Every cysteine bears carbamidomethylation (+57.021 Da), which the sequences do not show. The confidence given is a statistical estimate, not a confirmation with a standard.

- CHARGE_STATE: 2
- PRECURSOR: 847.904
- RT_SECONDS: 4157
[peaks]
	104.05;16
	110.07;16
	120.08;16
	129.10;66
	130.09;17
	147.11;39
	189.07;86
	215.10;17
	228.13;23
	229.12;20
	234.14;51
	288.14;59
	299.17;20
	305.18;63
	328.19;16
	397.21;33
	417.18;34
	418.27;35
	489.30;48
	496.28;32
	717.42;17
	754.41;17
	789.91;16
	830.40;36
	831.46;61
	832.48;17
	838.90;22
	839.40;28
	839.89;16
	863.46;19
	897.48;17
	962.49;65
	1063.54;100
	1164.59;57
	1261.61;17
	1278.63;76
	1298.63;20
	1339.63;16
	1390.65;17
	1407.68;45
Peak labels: y1 at 147.11, y2 at 234.14, y3 at 305.18, y4 at 418.27, y5 at 489.30, y8 at 831.46, y9 at 962.49, y10 at 1063.54, y11 at 1164.59, y12 at 1278.63, y13 at 1407.68, b2 at 189.07, b3 at 288.14, b4 at 417.18, y1-H2O at 129.10, y1-NH3 at 130.09, y12-NH3 at 1261.61, prec-H2O++ at 838.90, prec-NH3++ at 839.40, VE internal at 229.12, immonium M at 104.05
Top hit: MGVENTTMNDIALASK
Match probability: 99%
Calculated monoisotopic mass: 1693.8015 Da
Bonds covered: 12 of 15
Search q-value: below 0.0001
Observed mass: 1693.793 Da

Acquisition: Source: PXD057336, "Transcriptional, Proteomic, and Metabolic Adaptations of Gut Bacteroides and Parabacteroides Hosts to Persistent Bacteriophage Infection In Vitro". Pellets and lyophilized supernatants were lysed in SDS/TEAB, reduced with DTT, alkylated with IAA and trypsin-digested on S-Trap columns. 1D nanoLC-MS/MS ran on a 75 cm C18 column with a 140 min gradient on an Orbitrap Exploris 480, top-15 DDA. The protease here was trypsin. MS instrument: Orbitrap Exploris 480 | fragmentation: HCD.